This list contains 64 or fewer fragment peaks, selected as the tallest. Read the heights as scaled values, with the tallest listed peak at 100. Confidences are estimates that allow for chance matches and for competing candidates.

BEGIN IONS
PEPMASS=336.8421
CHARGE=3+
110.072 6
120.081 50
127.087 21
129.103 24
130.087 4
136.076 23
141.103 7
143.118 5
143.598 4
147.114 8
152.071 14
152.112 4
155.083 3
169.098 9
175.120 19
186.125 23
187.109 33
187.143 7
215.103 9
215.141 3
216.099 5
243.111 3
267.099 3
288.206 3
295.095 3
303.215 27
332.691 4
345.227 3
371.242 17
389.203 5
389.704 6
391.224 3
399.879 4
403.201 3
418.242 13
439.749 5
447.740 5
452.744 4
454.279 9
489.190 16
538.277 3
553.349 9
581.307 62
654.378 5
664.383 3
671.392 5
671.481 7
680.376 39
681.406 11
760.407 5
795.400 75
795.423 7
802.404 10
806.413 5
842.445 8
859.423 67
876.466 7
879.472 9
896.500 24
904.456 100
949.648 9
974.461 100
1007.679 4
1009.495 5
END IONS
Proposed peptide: NVDVYDKR (99%)
Modified residues: none; Molecular formula: C43H69N13O15; Monoisotopic mass: 1007.5036 Da; Mass error: +0.9 ppm; Explained intensity: 31%; Bonds covered: 7 of 7; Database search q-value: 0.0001; Precursor neutral mass: 1007.504 Da
Ions assigned:
ion	m/z
imm(Y)	136.076
y2-NH3^2	143.598
y2^2	152.112
y1	175.120
a2	186.125
y2	303.215
y6-H2O^2	389.203
y3	418.242
y7^2	447.740
y4	581.307
y5	680.376
y6	795.400
y7-H2O	876.466

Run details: The origin of the sample is Homo sapiens. The protease here was trypsin. Measured on Orbitrap Exploris 480. Where isotope peaks gave a fragment's charge, it was converted to its singly charged m/z.